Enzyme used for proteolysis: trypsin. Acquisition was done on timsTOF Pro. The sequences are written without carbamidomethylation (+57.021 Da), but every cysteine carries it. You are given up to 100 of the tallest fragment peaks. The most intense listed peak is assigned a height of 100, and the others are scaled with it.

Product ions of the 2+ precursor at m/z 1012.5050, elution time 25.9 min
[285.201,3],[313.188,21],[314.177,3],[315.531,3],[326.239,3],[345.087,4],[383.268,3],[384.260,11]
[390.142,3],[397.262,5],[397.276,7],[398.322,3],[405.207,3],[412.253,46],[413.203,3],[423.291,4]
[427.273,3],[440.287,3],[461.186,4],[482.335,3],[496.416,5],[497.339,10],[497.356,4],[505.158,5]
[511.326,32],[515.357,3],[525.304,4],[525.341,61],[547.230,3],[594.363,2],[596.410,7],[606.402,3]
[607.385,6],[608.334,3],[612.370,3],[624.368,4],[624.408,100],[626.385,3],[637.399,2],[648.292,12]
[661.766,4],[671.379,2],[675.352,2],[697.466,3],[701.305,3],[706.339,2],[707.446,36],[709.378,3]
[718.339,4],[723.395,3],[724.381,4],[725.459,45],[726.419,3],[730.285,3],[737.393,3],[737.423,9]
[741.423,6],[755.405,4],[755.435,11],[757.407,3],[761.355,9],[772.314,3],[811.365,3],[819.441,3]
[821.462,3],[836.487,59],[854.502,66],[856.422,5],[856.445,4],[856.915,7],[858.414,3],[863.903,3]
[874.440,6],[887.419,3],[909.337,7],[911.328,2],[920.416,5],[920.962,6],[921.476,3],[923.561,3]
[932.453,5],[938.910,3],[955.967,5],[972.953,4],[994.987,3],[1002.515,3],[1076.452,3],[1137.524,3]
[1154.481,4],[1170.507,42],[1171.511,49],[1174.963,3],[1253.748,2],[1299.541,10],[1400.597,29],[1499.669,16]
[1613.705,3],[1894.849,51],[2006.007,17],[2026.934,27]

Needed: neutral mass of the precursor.
That works out to 2022.995 Da: (m/z − 1.00728) × 2.

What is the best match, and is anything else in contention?
IAQVLVTEPDFYNEETR
Reliability: 0.99

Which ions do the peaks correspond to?
624.408  b6
854.502  b8
525.341  b5
836.487  b8-H2O
1171.511  y9 13C
412.253  b4
725.459  b7
1170.507  y9
707.446  b7-H2O
1400.597  y11
313.188  b3
1499.669  y12
648.292  y5
384.260  a4
1299.541  y10
596.410  a6
607.385  b6-NH3
955.967  y16++
856.422  y14++
606.402  b6-H2O
440.287  internal QVLV
697.466  a7
405.207  y3
811.365  y6

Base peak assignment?
m/z 624.408 is b6: the first 6 residues (IAQVLV), charge 1+.